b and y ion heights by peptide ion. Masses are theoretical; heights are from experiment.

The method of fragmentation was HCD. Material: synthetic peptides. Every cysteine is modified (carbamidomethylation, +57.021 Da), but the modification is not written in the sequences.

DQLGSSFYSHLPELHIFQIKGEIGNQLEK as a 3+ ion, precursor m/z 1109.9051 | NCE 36
1574.75 | 4% = b14
1503.82 | 13% = y13
1235.57 | 15% = b11
1228.69 | 17% = y11
1122.49 | 4% = b10
1115.61 | 28% = y10
1047.07 | 12% = y18 2+
987.51 | 33% = y9
856.41 | 15% = b15 2+
801.45 | 15% = y7
752.41 | 4% = y13 2+
688.36 | 11% = y6
631.34 | 6% = y5
414.20 | 6% = b4
389.24 | 5% = y3
357.18 | 12% = b3
244.09 | 100% = b2
147.11 | 5% = y1

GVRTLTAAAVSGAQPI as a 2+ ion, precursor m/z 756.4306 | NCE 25
1283.71 | 51% = b14
1155.65 | 10% = b13
1084.61 | 2% = b12
1027.59 | 5% = b11
985.53 | 1% = y11
940.56 | 16% = b10
884.48 | 1% = y10
841.49 | 9% = b9
770.45 | 5% = b8
742.41 | 1% = y8
699.41 | 2% = b7
690.88 | 2% = b15 2+
671.37 | 1% = y7
642.36 | 3% = b14 2+
628.38 | 2% = b6
578.33 | 6% = b13 2+
572.30 | 4% = y6
542.81 | 3% = b12 2+
527.33 | 1% = b5
514.30 | 3% = b11 2+
485.27 | 1% = y5
470.78 | 8% = b10 2+
428.25 | 1% = y4
421.25 | 6% = b9 2+
414.25 | 1% = b4
385.73 | 1% = b8 2+
357.21 | 4% = y3
313.20 | 1% = b3
229.15 | 100% = y2
132.10 | 2% = y1

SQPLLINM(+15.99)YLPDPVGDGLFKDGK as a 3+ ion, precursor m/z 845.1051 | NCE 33
1344.68 | 98% = y13
1132.60 | 93% = y11
1076.54 | 19% = b9
1054.54 | 12% = y19 2+
1035.55 | 14% = y10
998.00 | 13% = y18 2+
941.46 | 13% = y17 2+
936.48 | 100% = y9
913.48 | 16% = b8
879.46 | 11% = y8
764.43 | 56% = y7
672.84 | 38% = y13 2+
652.40 | 12% = b6
594.32 | 24% = y5
566.80 | 75% = y11 2+
539.32 | 27% = b5
447.26 | 12% = y4
426.23 | 26% = b4
319.16 | 16% = y3
313.15 | 19% = b3
216.10 | 27% = b2
204.13 | 35% = y2
147.11 | 33% = y1

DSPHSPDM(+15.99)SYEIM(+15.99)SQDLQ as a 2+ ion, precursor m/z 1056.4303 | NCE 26
1522.58 | 9% = b13
1376.57 | 10% = y11
1375.55 | 42% = b12
1262.46 | 45% = b11
1142.50 | 2% = y9
1133.42 | 27% = b10
983.40 | 37% = b17 2+
979.44 | 5% = y8
970.36 | 13% = b9
955.40 | 24% = y16 2+
926.85 | 100% = b16 2+
883.33 | 20% = b8
869.34 | 18% = b15 2+
850.40 | 18% = y7
805.31 | 13% = b14 2+
761.79 | 31% = b13 2+
737.31 | 34% = y6
736.29 | 13% = b7
688.28 | 20% = b12 2+
631.74 | 17% = b11 2+
621.26 | 1% = b6
590.28 | 32% = y5
524.21 | 31% = b5
503.25 | 16% = y4
437.18 | 14% = b4
375.19 | 20% = y3
260.16 | 50% = y2
147.08 | 63% = y1

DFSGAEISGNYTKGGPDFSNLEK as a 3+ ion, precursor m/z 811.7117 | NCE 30
1086.02 | 58% = y21 2+
1063.51 | 28% = y10
1042.50 | 56% = y20 2+
1013.99 | 17% = y19 2+
1006.48 | 19% = y9
978.47 | 53% = y18 2+
949.46 | 16% = y8
913.95 | 62% = y17 2+
857.41 | 100% = y16 2+
813.89 | 28% = y15 2+
737.38 | 19% = y6
607.24 | 10% = b6
478.19 | 15% = b5
407.16 | 11% = b4
350.13 | 14% = b3
276.16 | 20% = y2
263.10 | 42% = b2
147.11 | 71% = y1